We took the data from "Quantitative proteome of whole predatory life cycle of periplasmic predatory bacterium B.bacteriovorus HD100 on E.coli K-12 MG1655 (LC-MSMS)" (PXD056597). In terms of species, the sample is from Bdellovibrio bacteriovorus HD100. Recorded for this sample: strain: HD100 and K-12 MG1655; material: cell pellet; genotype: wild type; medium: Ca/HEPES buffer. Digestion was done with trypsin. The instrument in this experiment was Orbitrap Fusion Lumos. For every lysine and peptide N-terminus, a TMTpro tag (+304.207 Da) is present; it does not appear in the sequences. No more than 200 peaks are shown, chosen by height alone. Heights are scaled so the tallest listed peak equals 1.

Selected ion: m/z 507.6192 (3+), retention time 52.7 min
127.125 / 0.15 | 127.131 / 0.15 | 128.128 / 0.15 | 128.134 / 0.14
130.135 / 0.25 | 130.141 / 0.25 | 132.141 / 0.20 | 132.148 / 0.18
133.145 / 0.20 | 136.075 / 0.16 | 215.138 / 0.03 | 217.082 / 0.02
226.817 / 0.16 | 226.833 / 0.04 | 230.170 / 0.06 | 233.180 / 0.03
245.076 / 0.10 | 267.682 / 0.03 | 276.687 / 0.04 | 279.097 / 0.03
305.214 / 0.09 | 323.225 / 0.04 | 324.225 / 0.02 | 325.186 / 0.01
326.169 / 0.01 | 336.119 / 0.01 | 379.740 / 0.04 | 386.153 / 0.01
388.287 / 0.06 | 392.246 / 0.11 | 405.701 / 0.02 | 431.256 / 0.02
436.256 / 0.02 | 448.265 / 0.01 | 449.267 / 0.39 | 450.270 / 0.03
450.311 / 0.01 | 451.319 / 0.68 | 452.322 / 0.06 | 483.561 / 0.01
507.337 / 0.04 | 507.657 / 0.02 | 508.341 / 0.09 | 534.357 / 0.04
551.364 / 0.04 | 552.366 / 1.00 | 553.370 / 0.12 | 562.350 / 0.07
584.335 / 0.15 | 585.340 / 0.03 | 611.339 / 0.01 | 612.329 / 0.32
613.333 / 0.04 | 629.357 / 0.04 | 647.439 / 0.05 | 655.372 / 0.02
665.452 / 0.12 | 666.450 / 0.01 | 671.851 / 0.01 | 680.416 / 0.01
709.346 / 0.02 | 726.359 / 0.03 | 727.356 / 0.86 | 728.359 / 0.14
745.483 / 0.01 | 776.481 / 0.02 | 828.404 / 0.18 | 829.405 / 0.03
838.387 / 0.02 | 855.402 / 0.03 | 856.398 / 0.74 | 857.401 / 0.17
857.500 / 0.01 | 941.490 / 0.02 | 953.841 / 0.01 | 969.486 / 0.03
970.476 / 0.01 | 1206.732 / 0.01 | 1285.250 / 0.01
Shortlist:
1. SGYDELTK (confident)
Theoretical neutral mass: 1519.8379 Da; Matched intensity: 88%; Source protein: cytochrome-c oxidase (fixN, Q6MK05); Species: Bdellovibrio bacteriovorus; Neutral mass: 1519.836 Da; Residues the ladder does not order: none
Identified fragments:
451.319  y1
552.366  y2
276.687  y2++
665.452  y3
392.246  b1
449.267  b2
612.329  b3
727.356  b4
856.398  b5
969.486  b6
534.357  y2-H2O
267.682  y2-H2O++
647.439  y3-H2O
776.481  y4-H2O
431.256  b2-H2O
709.346  b4-H2O
838.387  b5-H2O
584.335  a3
828.404  a5
941.490  a6
215.138  internal LT
217.082  internal DE-CO
245.076  internal DE
279.097  internal YD
336.119  internal GYD
136.075  imm(Y)
305.214  tag ion
127.125  reporter
127.131  reporter
128.128  reporter
128.134  reporter
130.135  reporter
130.141  reporter
132.141  reporter
132.148  reporter
133.145  reporter
450.270  b2 isotope
452.322  y1 isotope
553.370  y2 isotope
585.340  a3 isotope
613.333  b3 isotope
666.450  y3 isotope
728.359  b4 isotope
829.405  a5 isotope
857.401  b5 isotope